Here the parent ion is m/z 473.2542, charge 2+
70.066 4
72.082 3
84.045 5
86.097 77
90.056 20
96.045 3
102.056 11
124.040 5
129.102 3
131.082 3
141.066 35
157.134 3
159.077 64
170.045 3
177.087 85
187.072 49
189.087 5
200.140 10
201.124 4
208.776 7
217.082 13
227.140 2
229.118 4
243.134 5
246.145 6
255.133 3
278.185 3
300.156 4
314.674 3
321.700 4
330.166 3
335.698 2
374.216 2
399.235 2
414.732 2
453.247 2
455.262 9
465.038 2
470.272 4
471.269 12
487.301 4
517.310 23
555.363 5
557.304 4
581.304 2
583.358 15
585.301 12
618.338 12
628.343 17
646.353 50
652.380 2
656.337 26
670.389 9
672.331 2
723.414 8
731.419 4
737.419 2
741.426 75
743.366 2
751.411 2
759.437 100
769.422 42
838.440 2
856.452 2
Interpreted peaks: y7 (759.437); y2 (177.087); imm L/I (86.097); y7-H2O (741.426); a2 (159.077); y6 (646.353); b2 (187.072); b7 (769.422); b6 (656.337); y5 (517.310); y1 (90.056); y6-H2O (628.343); b5 (585.301); imm E (102.056); imm E-H2O (84.045); int EL (243.134); int LERA (470.272); a5 (557.304); b3 (300.156); int LS (201.124); y6-H2O²⁺ (314.674); b8 (856.452); b8-H2O (838.440); int LER (399.235); b7-H2O (751.411)
Best candidate: GELERALSA
Est. probability: 0.99
Molecular formula: C39H68N12O15; Share of listed intensity explained: 76%; Order taken from the database: G1-E2

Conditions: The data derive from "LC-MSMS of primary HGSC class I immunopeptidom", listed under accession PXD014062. Sample source (organism): Homo sapiens. Recorded for this sample: material: ovarian tumor tissue; clinical group: high-grade serous ovarian carcinoma; extract: MHC class I immunoprecipitated peptides (W6/32). The peptides were analyzed without enzymatic digestion. The data come from Q Exactive HF.